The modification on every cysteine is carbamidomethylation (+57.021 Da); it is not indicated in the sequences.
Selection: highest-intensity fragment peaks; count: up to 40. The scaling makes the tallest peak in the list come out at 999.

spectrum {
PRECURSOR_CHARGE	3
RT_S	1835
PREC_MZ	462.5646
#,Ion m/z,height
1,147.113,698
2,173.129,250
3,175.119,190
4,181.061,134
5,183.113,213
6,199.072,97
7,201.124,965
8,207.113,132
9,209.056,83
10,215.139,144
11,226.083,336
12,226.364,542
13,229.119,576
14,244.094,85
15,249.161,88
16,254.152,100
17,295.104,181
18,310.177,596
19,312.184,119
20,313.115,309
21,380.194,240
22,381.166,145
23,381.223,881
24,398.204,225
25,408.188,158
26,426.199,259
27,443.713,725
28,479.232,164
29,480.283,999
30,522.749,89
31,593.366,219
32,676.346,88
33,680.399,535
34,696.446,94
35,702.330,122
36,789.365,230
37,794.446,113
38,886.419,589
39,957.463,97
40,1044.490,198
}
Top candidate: VEISAPSNFEHR, probability 99%
Mods: none
Elemental formula: C60H92N18O20
Theoretical neutral mass: 1384.6735 Da
Organism: Homo sapiens
Neutral mass: 1384.672 Da
Stretches of unproven order: V1-E2, N8-H11
Assigned peaks:
m/z 175.119: y1
m/z 702.330: y5
m/z 789.365: y6
m/z 886.419: y7
m/z 443.713: y7 2+
m/z 957.463: y8
m/z 479.232: y8 2+
m/z 1044.490: y9
m/z 522.749: y9 2+
m/z 229.119: b2
m/z 201.124: a2

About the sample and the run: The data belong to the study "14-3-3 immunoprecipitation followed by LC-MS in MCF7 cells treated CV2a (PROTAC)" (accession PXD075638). The sample was taken from Homo sapiens. Conditions of this sample: strain: MCF7; material: cells; extract: pan-14-3-3 immunoprecipitation. Proteins were subjected to digestion with trypsin. Measured on Orbitrap Exploris 480 (HCD).